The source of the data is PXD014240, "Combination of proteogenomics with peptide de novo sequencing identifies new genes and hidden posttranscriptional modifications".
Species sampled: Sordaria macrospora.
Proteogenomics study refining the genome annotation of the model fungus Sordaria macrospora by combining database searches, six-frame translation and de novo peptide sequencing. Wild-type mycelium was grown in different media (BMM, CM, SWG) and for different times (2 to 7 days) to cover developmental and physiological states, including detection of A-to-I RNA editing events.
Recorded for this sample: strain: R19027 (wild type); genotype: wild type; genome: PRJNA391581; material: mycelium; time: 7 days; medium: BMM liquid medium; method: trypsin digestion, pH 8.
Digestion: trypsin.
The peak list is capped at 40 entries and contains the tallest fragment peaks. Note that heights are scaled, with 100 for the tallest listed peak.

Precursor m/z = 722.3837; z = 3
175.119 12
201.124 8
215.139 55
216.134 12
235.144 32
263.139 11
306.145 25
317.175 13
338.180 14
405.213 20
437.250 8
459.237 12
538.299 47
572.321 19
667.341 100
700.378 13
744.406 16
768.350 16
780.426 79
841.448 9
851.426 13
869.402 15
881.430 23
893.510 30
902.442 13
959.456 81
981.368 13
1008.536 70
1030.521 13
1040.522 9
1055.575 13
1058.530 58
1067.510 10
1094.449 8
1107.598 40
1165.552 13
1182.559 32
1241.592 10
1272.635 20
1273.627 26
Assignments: y1 (175.119), y2 (338.180), y3 (437.250), y4 (538.299), y5 (667.341), y6 (780.426), y7 (893.510), y8 (1008.536), y9 (1107.598), b4 (459.237), b5 (572.321), b6 (700.378), b8 (902.442), b9 (959.456), b10 (1058.530), b12 (1272.635), b10-H2O (1040.522), internal TV (201.124), internal VY-CO (235.144), internal VY (263.139), b12 isotope (1273.627)
Sequence: KGC(cam)IIQSDGVVDLLETVYR (prob. 0.99)
Modifications: carbamidomethylation on C3; Molecular formula: C94H157N25O31S; Monoisotopic mass: 2164.1198 Da; Mass error: +4.4 ppm; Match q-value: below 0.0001; Source protein: 6-phosphogluconate dehydrogenase, decarboxylating (SMACR_01516, A0A8S8ZE71); Precursor neutral mass: 2164.129 Da